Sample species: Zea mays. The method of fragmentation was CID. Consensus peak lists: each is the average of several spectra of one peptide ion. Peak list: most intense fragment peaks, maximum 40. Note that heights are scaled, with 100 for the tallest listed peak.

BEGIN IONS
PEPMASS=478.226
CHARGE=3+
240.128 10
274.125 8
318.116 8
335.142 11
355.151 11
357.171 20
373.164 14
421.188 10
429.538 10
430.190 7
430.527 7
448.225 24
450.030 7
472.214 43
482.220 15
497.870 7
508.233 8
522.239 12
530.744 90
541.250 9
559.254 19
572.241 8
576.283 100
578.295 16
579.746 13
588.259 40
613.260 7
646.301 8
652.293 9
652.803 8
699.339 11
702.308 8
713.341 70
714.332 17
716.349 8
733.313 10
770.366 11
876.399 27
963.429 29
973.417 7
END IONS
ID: EKDPSYHQLC[Carbamidomethyl]R (confident, 99%)
Modifications: carbamidomethylation on C10
Molecular formula: C60H93N19O20S
Matched intensity: 80%
Backbone bonds with an ion: 9 of 10
Residues whose order the peaks leave open: C10-R11
Fragment matches: 240.128 (b2-H2O); 318.116 (y2-NH3); 335.142 (y2); 355.151 (b3-H2O); 357.171 (y5++); 373.164 (b3); 430.190 (y6-NH3++); 448.225 (y3); 472.214 (precursor-H2O+++); 482.220 (y7++); 522.239 (y8-NH3++); 530.744 (y8++); 541.250 (b9-NH3++); 559.254 (y4-NH3); 576.283 (y4); 579.746 (y9-NH3++); 588.259 (y9++); 613.260 (int(PSYHQ)); 652.293 (y10++); 652.803 (y10++ iso1); 702.308 (b6-H2O); 713.341 (y5); 876.399 (y6); 963.429 (y7)